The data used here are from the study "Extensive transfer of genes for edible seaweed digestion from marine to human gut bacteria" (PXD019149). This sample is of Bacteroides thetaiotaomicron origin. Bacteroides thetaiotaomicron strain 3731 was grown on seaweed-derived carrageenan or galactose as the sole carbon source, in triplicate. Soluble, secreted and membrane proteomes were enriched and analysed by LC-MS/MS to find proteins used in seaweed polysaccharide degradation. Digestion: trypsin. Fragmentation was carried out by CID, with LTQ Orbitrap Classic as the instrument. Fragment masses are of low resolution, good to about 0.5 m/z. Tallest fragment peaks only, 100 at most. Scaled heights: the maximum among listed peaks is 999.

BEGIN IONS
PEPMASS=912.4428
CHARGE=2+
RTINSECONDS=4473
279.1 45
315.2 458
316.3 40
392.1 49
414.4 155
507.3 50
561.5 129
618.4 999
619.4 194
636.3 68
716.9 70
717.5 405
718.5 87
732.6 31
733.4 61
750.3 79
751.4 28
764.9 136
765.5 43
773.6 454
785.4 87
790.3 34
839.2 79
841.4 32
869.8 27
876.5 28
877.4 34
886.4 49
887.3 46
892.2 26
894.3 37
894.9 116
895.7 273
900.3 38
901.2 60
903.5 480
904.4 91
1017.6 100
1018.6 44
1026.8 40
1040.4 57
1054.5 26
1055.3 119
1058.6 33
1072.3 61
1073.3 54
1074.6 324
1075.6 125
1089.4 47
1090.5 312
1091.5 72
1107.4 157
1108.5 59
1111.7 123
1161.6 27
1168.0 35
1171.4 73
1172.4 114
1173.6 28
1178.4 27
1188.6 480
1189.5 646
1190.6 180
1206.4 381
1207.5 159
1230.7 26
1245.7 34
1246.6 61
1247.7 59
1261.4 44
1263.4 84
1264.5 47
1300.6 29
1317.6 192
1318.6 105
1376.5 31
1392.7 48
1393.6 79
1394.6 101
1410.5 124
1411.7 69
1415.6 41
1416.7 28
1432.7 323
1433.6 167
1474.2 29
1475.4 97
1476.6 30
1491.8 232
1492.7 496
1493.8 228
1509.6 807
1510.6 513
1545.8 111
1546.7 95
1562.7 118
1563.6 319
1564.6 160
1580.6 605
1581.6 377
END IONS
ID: FMIDENGNWVGFVAPK 99%
Mods: none; Calculated monoisotopic mass: 1822.8712 Da; Share of listed intensity explained: 80%; Cleavages seen: 12 of 15; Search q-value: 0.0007; Neutral mass: 1822.871 Da; Order not fixed by the main ion series: F1-M2, N8-W9, P15-K16
Matched peaks:
mz,ion
315.2,y3
414.4,y4
561.5,y5
618.4,y6
717.5,y7
1017.6,y9
1074.6,y10
1188.6,y11
1317.6,y12
1432.7,y13
716.9,y13 2+
1545.8,y14
773.6,y14 2+
279.1,b2
392.1,b3
507.3,b4
636.3,b5
750.3,b6
1107.4,b9
1206.4,b10
1263.4,b11
1410.5,b12
1509.6,b13
1580.6,b14
1300.6,y12-NH3
1415.6,y13-NH3
733.4,b6-NH3
790.3,b7-NH3
1089.4,b9-H2O
1090.5,b9-NH3
1189.5,b10-NH3
1246.6,b11-NH3
1392.7,b12-H2O
1393.6,b12-NH3
1491.8,b13-H2O
1492.7,b13-NH3
1562.7,b14-H2O
1563.6,b14-NH3
619.4,y6 M+1
718.5,y7 M+1
751.4,b6 M+1
1018.6,y9 M+1
1075.6,y10 M+1
1091.5,b9-NH3 M+1
1108.5,b9 M+1
1190.6,b10-NH3 M+1
1207.5,b10 M+1
1247.7,b11-NH3 M+1
1264.5,b11 M+1
1318.6,y12 M+1
1411.7,b12 M+1
1416.7,y13-NH3 M+1
1433.6,y13 M+1
1493.8,b13-NH3 M+1
1510.6,b13 M+1
1546.7,y14 M+1
1564.6,b14-NH3 M+1
1581.6,b14 M+1